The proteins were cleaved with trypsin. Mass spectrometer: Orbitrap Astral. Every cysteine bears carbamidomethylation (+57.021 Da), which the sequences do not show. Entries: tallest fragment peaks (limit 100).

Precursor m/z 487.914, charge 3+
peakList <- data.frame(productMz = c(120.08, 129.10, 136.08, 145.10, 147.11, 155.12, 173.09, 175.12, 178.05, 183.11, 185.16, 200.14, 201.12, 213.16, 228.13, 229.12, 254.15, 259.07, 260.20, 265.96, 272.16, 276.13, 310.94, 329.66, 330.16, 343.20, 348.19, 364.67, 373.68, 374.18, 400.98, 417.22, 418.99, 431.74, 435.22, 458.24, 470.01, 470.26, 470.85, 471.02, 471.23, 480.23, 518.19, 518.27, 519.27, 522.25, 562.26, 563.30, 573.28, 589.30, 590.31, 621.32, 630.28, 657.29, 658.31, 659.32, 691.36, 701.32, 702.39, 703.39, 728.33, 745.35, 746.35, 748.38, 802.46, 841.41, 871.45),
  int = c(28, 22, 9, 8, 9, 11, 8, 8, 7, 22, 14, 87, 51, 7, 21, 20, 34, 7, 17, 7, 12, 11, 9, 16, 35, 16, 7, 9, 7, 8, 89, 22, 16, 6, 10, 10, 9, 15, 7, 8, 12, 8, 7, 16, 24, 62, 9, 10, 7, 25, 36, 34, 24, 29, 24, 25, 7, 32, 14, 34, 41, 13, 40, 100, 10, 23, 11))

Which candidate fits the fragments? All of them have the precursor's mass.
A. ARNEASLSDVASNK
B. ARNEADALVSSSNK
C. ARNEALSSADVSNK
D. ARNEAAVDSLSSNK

Which one? B, ARNEADALVSSSNK. In terms of matched b and y ions, the counts are 6 for A, 11 for B, 4 for C and 5 for D.

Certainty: 99%
Assignments:
129.10: y1-H2O
147.11: y1
348.19: y3
364.67: b7++
435.22: y4
471.23: b4
522.25: y5
621.32: y6
657.29: b6
658.31: b13++
728.33: b7
841.41: b8
Looks chimeric with: ATVLATGGAGR (2+), giving b2 173.09, y1 175.12, b3 272.16, y5 417.22, y6 518.27, y7 589.30, y8 702.39